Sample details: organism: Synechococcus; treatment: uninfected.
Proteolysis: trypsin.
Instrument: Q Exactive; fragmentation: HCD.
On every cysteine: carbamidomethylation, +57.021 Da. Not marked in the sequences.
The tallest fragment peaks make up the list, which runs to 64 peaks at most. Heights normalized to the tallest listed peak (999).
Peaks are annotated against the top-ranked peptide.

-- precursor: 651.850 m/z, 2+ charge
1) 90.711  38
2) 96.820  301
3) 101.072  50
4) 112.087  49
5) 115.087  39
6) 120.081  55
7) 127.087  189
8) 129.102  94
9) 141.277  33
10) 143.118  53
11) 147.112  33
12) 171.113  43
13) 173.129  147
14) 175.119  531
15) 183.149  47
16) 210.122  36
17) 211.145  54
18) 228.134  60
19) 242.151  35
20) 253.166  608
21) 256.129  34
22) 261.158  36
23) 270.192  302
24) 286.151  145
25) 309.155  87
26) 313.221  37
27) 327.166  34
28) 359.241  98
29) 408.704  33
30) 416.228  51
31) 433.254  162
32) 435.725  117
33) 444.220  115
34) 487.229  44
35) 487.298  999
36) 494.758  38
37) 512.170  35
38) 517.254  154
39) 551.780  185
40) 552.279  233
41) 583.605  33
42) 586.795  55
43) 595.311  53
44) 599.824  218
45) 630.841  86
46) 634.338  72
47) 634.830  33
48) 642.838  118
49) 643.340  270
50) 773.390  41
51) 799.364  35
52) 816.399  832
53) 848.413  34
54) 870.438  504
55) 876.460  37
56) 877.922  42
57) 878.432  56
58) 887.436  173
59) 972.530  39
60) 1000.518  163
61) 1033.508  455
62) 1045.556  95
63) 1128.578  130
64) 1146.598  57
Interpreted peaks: 175.119 = y1, 487.298 = y4, 773.390 = y7, 870.438 = y8, 435.725 = y8²⁺, 1033.508 = y9, 517.254 = y9²⁺, 595.311 = y10²⁺, 270.192 = b2, 433.254 = b3, 816.399 = b7, 408.704 = b7²⁺, 887.436 = b8, 444.220 = b8²⁺, 1000.518 = b9, 1128.578 = b10, 286.151 = y2-NH3, 586.795 = y10-NH3²⁺, 253.166 = b2-NH3, 416.228 = b3-NH3, 799.364 = b7-NH3, 972.530 = a9, 642.838 = parent-H2O²⁺, 643.340 = parent-NH3²⁺, 242.151 = IQ internal, 101.072 = immonium Q, 112.087 = immonium R-NH3
Suggested sequence: LRYPGNDAIQR
Estimated probability: 99%
Mods: none
Chemical formula: C56H91N19O17
Monoisotopic mass: 1301.6840 Da
Intensity explained: 69%
Backbone bonds with an ion: 8 of 10
Residues whose order the peaks leave open: G5-D7